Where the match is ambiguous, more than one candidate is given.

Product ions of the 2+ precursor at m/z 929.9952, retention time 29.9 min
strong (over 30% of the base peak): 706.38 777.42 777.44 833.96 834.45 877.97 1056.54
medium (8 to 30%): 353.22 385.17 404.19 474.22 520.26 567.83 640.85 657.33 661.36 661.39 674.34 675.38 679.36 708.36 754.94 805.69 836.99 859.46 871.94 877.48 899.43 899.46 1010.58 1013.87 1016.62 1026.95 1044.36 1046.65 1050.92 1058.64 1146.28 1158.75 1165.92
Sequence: AAPLQVSRGLSASTVDLSS
Posterior probability: 90%
Monoisotopic mass: 1857.9796 Da; Error: -2.0 ppm; Intensity explained: 20%; Backbone bonds with an ion: 5 of 18; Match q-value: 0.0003; Source protein: Kinesin light chain 4 (Klc4, Q9DBS5); Protein's organism: Mus musculus; Residues whose order the peaks leave open: A1-L4, Q5-T14, V15-D16
Peak identities: 353.22 b4; 520.26 y5; 661.36 b14-H2O^2+; 777.42 b16^2+; 833.96 b17^2+; 877.48 b18^2+

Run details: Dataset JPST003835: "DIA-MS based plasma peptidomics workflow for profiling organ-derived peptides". The biological source of the sample is Mus musculus. The analysis was done without digesting the sample with a protease. Instrument used: timsTOF HT.